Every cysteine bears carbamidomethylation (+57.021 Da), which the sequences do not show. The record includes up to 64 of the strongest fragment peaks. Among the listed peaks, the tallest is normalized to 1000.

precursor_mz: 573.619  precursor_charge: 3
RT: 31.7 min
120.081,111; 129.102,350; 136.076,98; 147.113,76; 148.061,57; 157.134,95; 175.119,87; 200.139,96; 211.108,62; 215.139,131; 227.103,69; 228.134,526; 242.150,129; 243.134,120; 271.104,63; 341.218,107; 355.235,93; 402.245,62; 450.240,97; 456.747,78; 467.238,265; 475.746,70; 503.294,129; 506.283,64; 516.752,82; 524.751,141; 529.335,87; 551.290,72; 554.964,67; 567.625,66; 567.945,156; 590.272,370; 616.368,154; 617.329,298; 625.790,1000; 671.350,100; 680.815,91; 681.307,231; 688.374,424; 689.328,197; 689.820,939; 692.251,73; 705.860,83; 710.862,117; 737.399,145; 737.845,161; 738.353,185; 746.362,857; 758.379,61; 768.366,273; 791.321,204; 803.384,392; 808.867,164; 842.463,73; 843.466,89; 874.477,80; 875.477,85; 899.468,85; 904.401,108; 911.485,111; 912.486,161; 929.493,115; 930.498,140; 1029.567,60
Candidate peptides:
  INIQAMDGGGLSARCR (very strong)
Modifications: only the fixed ones; Chemical formula: C68H119N25O23S2; Backbone bonds with an ion: 8 of 15; Observed mass: 1717.835 Da; Order not shown by the fragments: G8-C15
Ions assigned: 175.119 y1, 467.238 y9++, 524.751 y10++, 590.272 y11++, 625.790 y12++, 689.820 y13++, 746.362 y14++, 803.384 y15++, 228.134 b2, 341.218 b3, 671.350 b6, 680.815 y13-H2O++, 681.307 y13-NH3++, 737.845 y14-NH3++, 211.108 b2-NH3, 768.366 b7-H2O, 200.139 a2, 567.945 p-NH3+++, 242.150 internal IQ, 738.353 y14-NH3++ M+1

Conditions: Sample details: run type: standard. Fragmentation = HCD. The peptides are synthetic standards.